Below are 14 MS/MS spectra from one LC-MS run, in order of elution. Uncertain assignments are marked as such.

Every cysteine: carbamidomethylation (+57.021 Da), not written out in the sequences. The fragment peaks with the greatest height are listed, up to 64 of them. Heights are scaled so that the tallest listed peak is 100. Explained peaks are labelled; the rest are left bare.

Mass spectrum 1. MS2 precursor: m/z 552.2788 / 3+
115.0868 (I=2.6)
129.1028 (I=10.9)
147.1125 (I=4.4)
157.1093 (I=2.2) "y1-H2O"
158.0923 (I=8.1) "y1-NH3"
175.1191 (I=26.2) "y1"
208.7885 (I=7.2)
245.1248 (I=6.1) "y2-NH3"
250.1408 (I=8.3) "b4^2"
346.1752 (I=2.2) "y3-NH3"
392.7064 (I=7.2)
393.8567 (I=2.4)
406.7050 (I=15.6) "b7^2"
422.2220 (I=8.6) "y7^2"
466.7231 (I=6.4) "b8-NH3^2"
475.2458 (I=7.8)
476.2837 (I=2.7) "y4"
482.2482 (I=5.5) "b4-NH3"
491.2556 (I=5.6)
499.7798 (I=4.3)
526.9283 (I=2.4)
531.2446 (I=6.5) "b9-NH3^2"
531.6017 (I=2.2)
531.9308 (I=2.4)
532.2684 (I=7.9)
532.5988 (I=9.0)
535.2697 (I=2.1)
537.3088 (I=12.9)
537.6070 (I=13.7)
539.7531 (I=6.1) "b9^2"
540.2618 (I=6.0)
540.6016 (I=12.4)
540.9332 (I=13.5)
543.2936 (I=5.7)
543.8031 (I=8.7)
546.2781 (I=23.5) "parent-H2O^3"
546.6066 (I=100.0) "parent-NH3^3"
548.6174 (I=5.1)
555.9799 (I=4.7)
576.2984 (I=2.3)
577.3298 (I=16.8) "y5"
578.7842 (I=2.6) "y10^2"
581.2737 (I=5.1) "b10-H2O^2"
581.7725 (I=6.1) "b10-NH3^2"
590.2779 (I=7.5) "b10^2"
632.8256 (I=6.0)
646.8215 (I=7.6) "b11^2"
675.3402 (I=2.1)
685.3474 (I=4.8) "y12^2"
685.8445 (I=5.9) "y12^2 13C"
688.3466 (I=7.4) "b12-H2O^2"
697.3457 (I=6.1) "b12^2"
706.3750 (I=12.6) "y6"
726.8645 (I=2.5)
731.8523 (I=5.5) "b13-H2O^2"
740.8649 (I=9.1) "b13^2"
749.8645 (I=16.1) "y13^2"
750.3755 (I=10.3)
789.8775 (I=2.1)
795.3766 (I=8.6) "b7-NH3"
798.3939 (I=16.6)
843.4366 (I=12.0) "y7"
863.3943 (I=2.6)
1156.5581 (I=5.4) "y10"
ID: REGRPSEHETLTSR [99%]
Modified residues: none | Mass error: -2.2 ppm | Cleavages seen: 10 of 13 | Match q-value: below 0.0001 | Measured neutral mass: 1653.815 Da

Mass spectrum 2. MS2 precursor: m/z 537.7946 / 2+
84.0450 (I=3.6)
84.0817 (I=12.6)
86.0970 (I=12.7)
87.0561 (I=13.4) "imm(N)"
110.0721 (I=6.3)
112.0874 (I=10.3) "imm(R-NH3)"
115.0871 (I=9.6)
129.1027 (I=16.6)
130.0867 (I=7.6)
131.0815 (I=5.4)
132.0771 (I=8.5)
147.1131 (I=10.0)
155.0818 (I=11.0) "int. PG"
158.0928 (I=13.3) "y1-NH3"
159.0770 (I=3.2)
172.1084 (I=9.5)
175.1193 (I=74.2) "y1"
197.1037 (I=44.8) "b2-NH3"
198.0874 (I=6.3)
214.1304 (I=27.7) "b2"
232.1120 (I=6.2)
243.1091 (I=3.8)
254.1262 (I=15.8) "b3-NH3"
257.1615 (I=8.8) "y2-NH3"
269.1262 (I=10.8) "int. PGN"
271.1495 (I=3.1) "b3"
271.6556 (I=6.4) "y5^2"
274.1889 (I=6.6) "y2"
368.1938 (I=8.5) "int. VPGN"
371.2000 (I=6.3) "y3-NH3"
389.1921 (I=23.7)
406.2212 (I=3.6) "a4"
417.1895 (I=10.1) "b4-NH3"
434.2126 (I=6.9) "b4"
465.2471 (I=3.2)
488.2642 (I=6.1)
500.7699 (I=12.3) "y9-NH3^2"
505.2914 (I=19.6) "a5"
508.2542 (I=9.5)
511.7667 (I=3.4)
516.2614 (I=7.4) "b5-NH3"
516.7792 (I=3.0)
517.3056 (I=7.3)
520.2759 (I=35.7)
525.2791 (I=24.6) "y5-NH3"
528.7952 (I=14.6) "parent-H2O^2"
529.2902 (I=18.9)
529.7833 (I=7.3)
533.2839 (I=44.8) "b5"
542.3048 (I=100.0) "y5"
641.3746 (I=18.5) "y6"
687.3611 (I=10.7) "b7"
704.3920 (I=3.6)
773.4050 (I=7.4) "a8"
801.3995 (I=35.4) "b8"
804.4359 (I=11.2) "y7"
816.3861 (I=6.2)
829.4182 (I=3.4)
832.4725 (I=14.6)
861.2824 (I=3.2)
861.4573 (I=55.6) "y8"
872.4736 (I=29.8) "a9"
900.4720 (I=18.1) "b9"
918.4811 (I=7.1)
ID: GRGYVPGNVR [99%]
Modified residues: none | Mass error: +1.5 ppm | Cleavages seen: 7 of 9 | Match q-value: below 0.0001 | Measured neutral mass: 1073.575 Da

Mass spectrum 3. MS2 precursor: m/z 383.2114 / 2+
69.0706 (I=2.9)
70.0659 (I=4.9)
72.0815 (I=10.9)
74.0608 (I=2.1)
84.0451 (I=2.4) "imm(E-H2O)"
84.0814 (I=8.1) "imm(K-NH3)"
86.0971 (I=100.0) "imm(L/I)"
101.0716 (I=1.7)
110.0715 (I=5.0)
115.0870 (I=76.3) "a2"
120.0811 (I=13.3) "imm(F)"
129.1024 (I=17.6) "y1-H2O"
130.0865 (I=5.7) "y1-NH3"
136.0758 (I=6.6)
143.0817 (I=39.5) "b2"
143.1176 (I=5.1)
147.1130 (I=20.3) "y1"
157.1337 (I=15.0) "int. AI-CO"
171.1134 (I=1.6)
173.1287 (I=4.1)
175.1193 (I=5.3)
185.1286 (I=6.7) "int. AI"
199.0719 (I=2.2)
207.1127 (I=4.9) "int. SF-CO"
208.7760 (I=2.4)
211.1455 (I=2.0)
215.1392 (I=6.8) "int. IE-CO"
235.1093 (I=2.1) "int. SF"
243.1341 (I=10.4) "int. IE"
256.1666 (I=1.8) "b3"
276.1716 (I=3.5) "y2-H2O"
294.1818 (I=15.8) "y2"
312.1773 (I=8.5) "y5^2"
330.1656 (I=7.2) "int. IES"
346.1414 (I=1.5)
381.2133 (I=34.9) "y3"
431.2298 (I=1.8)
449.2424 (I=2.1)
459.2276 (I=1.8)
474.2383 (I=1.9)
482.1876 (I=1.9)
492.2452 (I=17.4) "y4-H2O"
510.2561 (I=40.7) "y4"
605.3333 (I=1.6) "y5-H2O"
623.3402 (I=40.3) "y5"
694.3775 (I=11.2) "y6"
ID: AAIESFK [99%]
Modified residues: none | Mass error: +1.8 ppm | Cleavages seen: 6 of 6 | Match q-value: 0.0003 | Measured neutral mass: 764.408 Da

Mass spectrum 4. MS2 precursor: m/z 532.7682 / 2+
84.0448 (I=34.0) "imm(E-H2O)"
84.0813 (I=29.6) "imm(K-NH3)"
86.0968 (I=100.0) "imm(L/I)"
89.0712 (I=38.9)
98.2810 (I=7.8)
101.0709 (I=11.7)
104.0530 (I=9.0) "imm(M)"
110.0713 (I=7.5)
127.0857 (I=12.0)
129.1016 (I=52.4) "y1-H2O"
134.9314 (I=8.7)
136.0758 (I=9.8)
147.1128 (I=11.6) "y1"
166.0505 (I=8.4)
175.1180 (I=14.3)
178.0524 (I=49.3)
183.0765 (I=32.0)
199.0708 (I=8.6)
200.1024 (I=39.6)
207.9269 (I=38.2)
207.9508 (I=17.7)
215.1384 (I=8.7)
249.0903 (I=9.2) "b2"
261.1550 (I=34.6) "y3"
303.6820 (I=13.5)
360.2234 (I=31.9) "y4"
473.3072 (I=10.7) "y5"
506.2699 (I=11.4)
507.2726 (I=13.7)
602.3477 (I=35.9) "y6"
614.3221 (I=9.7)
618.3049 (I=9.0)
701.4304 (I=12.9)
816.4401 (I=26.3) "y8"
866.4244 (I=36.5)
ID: M(+15.99)TDVEIVGGK [99%]
Modified residues: oxidation on M1 | Mass error: -0.1 ppm | Cleavages seen: 6 of 9 | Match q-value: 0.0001 | Measured neutral mass: 1063.522 Da

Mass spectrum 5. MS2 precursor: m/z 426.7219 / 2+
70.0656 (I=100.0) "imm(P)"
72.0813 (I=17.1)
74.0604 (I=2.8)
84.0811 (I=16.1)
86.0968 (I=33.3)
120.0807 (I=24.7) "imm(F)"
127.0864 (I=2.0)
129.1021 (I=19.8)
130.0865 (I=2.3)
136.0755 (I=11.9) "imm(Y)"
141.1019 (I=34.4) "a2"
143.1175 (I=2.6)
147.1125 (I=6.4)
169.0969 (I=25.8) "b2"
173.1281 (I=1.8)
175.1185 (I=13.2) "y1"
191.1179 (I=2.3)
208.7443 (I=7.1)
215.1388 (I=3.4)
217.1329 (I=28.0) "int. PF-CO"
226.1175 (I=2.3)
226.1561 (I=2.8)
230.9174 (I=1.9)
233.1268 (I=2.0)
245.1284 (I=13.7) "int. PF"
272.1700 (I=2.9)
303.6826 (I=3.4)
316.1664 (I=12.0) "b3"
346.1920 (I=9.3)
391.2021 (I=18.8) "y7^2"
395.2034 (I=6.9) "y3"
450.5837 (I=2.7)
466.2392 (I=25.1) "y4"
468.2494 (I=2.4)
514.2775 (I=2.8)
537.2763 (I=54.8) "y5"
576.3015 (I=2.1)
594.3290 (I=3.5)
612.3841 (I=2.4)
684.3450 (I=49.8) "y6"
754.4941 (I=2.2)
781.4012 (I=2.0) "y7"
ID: APFAAGYR [99%]
Modified residues: none | Mass error: +0.3 ppm | Cleavages seen: 6 of 7 | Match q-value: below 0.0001 | Measured neutral mass: 851.429 Da

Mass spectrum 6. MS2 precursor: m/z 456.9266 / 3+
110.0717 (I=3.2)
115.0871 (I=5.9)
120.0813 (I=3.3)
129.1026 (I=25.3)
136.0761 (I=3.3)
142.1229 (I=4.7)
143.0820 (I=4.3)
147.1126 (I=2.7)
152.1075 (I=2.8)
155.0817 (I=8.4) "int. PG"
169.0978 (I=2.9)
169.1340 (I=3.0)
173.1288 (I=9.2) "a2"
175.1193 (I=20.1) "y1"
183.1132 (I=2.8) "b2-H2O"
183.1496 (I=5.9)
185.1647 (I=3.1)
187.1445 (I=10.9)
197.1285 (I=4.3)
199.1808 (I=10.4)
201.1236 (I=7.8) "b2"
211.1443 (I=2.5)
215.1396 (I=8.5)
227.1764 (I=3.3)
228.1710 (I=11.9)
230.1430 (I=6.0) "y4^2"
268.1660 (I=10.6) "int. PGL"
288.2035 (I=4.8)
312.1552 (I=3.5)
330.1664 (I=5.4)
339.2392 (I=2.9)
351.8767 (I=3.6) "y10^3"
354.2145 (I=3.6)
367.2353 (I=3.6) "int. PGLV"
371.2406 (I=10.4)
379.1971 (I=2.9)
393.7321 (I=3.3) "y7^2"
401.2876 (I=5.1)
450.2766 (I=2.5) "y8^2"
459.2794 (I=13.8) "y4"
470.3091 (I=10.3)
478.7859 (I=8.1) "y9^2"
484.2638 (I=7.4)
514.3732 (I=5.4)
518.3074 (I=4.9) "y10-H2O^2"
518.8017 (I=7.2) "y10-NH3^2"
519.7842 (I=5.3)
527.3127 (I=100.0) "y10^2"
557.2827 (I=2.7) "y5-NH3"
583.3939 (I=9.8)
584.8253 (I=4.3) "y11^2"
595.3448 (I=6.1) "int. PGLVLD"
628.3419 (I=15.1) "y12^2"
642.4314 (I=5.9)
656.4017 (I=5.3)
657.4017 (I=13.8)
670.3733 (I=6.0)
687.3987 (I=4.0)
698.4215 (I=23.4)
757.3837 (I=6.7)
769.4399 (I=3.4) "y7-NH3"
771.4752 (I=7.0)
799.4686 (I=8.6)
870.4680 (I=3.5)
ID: LSDPGLVLDGARR [50%]; or ISDPGLVLDGARR [50%]
The sequence fits with Ile and with Leu.
Measured neutral mass: 1367.758 Da

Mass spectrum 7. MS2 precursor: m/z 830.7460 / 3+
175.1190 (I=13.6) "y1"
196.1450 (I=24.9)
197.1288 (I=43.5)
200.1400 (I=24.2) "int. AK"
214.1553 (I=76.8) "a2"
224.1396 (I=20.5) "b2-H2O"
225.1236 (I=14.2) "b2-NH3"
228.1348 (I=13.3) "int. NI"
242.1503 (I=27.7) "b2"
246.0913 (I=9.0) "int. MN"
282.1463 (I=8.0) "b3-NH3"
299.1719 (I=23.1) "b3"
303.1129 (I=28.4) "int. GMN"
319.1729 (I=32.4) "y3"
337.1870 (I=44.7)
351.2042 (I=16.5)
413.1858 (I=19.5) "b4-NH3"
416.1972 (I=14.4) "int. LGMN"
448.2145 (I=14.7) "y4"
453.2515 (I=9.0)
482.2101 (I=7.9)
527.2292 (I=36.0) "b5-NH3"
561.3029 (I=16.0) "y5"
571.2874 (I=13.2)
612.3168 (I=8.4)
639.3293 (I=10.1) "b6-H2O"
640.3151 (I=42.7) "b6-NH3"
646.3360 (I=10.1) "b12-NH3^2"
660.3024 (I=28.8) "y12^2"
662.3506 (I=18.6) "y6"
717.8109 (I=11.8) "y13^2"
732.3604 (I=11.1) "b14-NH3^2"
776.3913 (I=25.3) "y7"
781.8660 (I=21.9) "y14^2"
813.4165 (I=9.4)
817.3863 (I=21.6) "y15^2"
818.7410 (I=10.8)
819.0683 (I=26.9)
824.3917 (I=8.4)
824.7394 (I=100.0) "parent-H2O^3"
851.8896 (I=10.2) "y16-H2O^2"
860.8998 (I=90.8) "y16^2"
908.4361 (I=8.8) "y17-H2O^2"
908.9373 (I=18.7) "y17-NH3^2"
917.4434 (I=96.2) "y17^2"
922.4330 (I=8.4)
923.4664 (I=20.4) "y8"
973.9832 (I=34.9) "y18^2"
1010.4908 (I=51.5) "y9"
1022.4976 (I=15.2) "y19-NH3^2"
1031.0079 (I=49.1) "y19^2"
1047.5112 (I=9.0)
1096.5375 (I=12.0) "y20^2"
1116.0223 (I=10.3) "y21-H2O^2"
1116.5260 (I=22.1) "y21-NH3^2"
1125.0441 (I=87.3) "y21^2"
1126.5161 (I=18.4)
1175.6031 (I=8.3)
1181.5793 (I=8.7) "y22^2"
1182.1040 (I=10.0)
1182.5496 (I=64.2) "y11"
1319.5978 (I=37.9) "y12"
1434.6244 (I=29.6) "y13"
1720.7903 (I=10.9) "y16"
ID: QLGMNIISAKDHGDSFNTLESGR [99%]
Modified residues: none | Mass error: +7.7 ppm | Cleavages seen: 20 of 22 | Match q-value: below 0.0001 | Measured neutral mass: 2489.216 Da

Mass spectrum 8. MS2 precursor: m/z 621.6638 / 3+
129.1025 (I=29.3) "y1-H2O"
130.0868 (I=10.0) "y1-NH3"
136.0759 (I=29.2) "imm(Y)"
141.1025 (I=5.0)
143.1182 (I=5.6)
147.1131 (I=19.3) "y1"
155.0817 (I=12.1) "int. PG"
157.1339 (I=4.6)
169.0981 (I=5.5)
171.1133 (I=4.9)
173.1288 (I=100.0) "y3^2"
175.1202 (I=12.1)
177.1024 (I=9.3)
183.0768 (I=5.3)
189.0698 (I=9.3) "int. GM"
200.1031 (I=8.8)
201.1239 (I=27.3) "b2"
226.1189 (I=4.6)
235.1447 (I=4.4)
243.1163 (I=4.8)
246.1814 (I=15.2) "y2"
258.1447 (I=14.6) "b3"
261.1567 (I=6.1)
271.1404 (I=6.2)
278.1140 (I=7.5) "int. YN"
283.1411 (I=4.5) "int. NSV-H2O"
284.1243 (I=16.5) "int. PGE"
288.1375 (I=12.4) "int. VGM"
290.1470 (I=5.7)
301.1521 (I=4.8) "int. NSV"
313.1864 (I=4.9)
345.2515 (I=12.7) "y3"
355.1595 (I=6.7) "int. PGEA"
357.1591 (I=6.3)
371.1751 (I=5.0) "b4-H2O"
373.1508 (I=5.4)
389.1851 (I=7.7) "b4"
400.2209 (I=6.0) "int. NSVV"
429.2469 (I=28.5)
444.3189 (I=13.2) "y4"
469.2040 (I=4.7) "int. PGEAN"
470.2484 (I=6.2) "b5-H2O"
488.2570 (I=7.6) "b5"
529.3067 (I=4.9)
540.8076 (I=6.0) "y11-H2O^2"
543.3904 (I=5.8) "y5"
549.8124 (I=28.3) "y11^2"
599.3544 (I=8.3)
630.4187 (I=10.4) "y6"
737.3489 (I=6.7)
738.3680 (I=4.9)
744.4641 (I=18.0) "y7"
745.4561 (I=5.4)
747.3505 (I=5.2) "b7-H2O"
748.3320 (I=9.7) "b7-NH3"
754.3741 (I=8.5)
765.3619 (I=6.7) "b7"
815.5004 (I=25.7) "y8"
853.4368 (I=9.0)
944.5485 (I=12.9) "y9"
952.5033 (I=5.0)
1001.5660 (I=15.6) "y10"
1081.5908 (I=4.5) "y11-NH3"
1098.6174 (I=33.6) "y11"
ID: TVGMVYNPGEANSVVVVK [99%]
Modified residues: none | Mass error: +4.7 ppm | Cleavages seen: 15 of 17 | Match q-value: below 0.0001 | Measured neutral mass: 1861.970 Da

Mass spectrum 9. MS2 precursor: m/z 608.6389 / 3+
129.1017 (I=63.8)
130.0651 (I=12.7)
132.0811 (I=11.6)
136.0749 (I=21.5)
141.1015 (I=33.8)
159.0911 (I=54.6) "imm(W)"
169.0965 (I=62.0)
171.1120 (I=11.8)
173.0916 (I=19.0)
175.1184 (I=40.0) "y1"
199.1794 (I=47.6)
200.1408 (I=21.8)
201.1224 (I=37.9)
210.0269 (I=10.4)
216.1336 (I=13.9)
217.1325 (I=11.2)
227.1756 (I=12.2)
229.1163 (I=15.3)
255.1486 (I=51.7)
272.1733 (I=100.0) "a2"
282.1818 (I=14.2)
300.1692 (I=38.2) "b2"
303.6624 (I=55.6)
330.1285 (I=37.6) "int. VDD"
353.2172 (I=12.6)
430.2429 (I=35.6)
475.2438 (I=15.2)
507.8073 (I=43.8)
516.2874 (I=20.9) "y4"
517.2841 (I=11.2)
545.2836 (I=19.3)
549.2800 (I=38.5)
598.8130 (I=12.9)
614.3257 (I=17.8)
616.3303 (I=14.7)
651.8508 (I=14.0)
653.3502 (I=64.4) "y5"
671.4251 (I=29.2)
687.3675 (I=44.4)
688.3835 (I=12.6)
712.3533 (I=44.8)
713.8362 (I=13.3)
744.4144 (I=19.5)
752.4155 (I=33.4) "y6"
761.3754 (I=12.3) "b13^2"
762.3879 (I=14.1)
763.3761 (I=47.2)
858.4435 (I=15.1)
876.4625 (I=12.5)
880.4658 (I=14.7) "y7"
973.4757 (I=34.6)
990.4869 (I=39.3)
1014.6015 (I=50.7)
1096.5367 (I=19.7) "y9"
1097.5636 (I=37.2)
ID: WLVDDVSEQVHNVQR [99%]
Modified residues: none | Mass error: -0.7 ppm | Cleavages seen: 8 of 14 | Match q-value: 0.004 | Measured neutral mass: 1822.895 Da

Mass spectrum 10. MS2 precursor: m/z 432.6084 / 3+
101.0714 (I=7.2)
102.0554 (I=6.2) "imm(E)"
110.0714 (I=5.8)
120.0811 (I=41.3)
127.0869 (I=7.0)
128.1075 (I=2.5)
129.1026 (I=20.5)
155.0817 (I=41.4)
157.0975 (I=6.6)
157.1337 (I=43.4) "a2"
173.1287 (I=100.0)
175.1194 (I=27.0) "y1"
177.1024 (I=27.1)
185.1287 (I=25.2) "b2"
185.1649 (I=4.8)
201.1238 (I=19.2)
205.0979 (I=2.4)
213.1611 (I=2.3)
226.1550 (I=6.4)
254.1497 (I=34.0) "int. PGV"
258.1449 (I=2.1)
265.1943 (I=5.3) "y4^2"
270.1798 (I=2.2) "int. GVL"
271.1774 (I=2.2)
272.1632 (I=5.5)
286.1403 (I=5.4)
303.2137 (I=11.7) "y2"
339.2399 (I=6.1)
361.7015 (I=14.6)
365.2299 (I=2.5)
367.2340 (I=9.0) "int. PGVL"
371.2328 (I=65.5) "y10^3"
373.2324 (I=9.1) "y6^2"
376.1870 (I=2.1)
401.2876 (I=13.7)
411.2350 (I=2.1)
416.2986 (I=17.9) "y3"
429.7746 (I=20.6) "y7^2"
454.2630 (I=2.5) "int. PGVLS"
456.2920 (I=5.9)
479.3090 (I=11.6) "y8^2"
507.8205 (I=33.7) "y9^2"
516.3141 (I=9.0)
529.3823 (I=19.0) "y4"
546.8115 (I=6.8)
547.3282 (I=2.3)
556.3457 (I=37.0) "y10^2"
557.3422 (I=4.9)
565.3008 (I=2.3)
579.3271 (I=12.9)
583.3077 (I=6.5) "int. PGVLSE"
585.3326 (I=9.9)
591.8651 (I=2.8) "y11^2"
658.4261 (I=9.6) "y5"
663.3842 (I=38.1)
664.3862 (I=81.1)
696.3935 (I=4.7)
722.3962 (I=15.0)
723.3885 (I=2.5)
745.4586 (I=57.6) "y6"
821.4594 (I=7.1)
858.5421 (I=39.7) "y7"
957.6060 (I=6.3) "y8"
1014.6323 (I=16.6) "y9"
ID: IAPGVLSELLKR [99%]
Modified residues: none | Mass error: +4.7 ppm | Cleavages seen: 11 of 11 | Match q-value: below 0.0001 | Measured neutral mass: 1294.803 Da

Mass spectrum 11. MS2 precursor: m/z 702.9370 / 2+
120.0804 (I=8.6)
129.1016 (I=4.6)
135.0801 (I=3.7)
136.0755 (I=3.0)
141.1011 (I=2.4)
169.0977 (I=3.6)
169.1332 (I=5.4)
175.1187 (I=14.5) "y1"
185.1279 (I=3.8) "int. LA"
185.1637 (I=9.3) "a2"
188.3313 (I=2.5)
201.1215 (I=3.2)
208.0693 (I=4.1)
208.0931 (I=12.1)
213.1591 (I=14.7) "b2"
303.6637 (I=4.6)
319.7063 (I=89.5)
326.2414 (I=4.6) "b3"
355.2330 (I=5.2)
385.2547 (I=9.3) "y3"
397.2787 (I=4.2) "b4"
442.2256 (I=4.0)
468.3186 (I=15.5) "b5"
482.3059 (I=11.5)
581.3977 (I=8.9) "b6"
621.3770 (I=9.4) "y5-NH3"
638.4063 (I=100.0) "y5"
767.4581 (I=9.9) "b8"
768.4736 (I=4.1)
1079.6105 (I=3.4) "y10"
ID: VLLAALADPRPLR [99%]
Modified residues: none | Mass error: -1.3 ppm | Cleavages seen: 8 of 12 | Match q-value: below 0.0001 | Measured neutral mass: 1403.859 Da

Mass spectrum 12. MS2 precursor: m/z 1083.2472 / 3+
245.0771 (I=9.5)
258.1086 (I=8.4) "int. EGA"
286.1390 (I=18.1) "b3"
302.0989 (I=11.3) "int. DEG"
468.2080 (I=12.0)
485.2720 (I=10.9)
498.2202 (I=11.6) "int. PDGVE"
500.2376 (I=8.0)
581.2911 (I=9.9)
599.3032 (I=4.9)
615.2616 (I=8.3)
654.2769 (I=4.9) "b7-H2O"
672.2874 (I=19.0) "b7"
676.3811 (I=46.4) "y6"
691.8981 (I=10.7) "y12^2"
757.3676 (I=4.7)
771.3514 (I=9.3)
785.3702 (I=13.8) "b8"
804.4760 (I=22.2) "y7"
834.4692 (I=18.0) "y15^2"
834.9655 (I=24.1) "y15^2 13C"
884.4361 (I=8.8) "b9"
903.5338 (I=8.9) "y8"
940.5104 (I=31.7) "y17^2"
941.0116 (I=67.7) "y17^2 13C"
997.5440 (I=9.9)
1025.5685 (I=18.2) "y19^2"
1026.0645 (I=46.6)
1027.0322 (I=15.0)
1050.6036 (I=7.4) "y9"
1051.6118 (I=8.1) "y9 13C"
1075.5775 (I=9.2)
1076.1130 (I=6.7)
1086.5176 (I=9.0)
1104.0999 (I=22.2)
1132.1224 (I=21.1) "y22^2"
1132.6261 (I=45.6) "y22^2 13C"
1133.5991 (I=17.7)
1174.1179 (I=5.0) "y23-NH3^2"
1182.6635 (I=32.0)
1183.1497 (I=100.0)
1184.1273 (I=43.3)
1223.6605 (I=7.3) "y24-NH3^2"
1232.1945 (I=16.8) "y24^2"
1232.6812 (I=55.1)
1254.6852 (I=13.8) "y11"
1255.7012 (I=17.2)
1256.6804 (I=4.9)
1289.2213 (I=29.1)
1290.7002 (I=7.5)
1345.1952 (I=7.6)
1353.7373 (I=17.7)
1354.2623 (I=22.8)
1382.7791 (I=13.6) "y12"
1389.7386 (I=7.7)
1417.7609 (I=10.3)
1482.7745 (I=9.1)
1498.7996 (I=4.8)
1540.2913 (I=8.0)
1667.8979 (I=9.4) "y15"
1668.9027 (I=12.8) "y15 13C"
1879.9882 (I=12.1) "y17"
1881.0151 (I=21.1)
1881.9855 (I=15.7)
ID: GIDEGAELVTGGVGLPDGVEKGFFVKPTVFGR [90%]
Modified residues: none | Mass error: +8.4 ppm | Cleavages seen: 14 of 31 | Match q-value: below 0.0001 | Protein match: Aldehyde dehydrogenase (WK53_18470, A0AAW3N141) | Measured neutral mass: 3246.720 Da

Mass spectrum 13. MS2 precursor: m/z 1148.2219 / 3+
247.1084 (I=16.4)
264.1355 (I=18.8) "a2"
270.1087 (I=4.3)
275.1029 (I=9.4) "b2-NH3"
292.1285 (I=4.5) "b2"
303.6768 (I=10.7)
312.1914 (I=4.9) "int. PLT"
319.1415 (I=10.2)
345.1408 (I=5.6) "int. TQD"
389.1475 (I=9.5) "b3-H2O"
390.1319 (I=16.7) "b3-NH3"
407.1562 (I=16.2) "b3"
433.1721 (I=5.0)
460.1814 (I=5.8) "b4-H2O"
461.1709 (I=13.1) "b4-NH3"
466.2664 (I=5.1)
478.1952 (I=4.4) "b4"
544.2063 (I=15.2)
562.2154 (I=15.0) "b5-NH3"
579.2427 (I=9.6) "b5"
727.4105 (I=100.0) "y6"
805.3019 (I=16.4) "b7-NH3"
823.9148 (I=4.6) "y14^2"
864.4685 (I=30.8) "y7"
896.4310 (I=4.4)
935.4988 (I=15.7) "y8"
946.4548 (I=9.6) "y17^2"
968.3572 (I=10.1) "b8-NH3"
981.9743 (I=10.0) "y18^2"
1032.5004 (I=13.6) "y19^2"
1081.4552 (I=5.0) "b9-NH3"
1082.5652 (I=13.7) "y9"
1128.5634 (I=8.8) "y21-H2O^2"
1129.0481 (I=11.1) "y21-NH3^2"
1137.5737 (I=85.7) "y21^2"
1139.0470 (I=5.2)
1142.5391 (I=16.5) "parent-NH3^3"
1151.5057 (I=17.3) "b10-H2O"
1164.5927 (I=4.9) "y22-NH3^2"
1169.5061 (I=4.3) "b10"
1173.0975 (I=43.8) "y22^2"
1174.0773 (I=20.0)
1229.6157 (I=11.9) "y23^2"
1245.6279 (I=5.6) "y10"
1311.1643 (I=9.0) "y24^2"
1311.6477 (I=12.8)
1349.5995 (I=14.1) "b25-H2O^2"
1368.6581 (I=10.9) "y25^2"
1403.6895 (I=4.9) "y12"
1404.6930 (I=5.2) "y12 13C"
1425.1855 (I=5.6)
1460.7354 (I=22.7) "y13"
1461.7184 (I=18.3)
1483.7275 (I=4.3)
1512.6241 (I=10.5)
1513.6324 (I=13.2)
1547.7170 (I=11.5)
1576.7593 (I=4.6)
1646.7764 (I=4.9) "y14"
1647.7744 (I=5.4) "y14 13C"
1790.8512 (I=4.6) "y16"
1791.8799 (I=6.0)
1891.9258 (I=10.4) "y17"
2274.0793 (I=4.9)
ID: QYDATQDYLAPLTATGSWGGTYFAHPLNLDR [99%]
Modified residues: none | Mass error: +5.0 ppm | Cleavages seen: 21 of 30 | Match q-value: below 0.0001 | Measured neutral mass: 3441.644 Da

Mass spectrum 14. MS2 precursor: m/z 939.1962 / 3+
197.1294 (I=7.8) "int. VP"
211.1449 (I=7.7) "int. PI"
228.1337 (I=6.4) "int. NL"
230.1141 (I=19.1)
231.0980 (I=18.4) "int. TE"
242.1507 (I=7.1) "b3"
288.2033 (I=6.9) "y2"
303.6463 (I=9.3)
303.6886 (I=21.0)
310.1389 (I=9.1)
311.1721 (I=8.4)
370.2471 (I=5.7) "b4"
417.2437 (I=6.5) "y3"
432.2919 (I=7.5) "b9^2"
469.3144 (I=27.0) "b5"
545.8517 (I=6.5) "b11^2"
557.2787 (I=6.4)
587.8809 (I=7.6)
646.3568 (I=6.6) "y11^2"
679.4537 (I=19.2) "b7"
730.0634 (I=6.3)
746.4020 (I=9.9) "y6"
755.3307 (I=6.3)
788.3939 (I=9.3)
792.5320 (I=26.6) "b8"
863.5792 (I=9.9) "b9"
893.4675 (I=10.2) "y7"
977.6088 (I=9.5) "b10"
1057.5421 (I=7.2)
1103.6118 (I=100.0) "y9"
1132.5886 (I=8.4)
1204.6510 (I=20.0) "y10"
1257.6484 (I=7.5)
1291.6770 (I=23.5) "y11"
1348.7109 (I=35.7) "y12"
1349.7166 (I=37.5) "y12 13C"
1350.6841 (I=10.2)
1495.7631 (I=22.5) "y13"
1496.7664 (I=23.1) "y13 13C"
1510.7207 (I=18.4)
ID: AAVKVPILANLTEFGSTPLFTLDELR [99%]
Modified residues: none | Mass error: +4.8 ppm | Cleavages seen: 17 of 25 | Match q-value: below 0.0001 | Measured neutral mass: 2814.567 Da

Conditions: Origin (species): Burkholderia sp. H5.7(2011). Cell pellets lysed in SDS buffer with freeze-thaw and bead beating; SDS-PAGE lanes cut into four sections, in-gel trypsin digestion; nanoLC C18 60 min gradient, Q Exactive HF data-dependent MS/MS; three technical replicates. Experimental condition: strain: SRS-46; genome: SAMN08567954; material: cells; treatment: untreated (no uranium); dose: 0 µM uranium; time: 1 day; medium: 4 M medium with 0.04% yeast extract. Proteins were subjected to digestion with trypsin.